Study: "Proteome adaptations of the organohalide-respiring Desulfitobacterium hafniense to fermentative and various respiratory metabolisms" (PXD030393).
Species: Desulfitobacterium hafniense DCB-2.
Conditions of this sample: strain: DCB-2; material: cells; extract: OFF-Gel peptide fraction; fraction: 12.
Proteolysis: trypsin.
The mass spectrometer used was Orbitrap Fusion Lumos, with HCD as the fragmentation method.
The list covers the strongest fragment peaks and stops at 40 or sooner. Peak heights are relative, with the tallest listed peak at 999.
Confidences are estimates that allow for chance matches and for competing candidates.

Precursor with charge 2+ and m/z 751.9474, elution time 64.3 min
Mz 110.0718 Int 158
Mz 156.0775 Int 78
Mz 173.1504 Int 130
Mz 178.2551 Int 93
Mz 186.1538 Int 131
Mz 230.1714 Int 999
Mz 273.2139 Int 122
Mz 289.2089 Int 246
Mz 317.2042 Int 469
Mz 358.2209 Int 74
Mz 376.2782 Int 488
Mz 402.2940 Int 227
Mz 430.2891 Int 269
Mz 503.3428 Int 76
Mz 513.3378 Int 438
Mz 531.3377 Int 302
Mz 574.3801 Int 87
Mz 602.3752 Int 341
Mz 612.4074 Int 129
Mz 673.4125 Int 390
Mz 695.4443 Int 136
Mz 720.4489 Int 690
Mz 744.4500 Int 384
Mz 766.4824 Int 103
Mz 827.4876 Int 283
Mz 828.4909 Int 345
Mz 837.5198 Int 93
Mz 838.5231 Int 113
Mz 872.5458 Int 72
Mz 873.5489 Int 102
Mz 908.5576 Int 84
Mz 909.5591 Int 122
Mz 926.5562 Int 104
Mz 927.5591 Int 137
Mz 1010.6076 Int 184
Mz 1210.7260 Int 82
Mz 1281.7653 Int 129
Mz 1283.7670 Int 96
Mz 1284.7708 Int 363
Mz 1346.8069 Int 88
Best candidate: (tmt)-SITAAAM(ox)VHK(tmt)
Match confidence: very high
Chemical formula: C60[13C]8H117N15[15N]2O18S; Error: +7.3 ppm; Intensity explained: 65%; Cleavages seen: 9 of 9; From protein: CO dehydrogenase/acetyl-CoA synthase delta subunit, TIM barrel (Dhaf_2793, B8FX98); Protein positions: 171-180; Measured neutral mass: 1501.880 Da; Order not fixed by the main ion series: none
Fragment ions: y1+ (376.2782) | y2+ (513.3378) | y3+ (612.4074) | b1+ (317.2042) | b2+ (430.2891) | b3+ (531.3377) | b4+ (602.3752) | b5+ (673.4125) | b6+ (744.4500) | y4-CH4SO+ (695.4443) | y5-CH4SO+ (766.4824) | y6-CH4SO+ (837.5198) | y7-CH4SO+ (908.5576) | b7-CH4SO+ (827.4876) | b8-CH4SO+ (926.5562) | a1+ (289.2089) | a2+ (402.2940) | a3+ (503.3428) | a4+ (574.3801) | imm. H (110.0718) | whole tag (230.1714)